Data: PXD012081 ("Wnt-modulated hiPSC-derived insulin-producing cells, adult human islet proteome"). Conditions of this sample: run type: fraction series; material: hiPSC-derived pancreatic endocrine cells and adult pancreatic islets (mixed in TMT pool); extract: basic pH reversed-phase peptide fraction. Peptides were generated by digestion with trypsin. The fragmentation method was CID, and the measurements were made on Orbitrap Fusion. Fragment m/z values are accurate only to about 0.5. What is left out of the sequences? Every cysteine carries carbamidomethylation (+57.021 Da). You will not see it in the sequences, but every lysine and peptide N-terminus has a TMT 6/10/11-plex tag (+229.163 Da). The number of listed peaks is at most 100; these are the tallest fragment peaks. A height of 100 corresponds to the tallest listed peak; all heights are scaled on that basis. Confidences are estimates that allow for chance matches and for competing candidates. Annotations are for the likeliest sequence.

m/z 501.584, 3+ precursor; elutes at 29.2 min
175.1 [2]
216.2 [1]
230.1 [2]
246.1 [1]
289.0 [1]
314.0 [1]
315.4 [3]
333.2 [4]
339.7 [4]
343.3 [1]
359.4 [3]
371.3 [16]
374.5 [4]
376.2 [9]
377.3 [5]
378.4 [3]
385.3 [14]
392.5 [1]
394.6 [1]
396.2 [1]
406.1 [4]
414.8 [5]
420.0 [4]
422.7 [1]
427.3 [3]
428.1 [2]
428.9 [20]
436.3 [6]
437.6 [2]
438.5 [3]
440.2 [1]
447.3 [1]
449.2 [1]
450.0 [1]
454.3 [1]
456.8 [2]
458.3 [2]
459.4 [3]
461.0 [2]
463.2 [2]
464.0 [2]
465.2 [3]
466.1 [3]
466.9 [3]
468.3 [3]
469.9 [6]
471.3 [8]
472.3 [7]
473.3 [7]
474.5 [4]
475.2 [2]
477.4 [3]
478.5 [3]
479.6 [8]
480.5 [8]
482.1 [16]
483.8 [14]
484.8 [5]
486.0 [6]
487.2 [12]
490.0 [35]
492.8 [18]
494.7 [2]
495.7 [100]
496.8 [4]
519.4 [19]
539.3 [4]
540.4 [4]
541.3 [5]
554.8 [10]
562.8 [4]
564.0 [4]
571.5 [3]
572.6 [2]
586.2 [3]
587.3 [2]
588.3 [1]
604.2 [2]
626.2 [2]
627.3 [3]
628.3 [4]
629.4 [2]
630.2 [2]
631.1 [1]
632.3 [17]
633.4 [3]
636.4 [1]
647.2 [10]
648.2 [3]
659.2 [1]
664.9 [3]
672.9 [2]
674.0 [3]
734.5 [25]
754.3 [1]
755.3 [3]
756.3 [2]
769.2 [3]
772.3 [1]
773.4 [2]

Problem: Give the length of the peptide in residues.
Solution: 10 residues.

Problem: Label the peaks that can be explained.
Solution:
y3 +TGR 333.2
y4 +W 519.4
y5 +Q 647.2
y6 +S 734.5
b3 +EIC 632.3
b4++ +H 385.3
b5++ +S 428.9
b6++ +Q 492.8
b6-H2O++ 483.8
prec-H2O+++ 495.7
b3 M+1 633.4
y5 M+1 648.2

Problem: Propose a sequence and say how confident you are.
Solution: EICHSQWTGR (confident, 99%)

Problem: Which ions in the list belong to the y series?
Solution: y3, y4, y5 and y6.

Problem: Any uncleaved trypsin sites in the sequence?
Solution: None present.

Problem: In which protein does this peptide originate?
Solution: 52 kDa repressor of the inhibitor of the protein kinase (THAP12, O43422), residues 421 to 430.

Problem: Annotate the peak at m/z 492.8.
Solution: At m/z 492.8: b6++, corresponding to the first 6 residues (EICHSQ), charge 2+.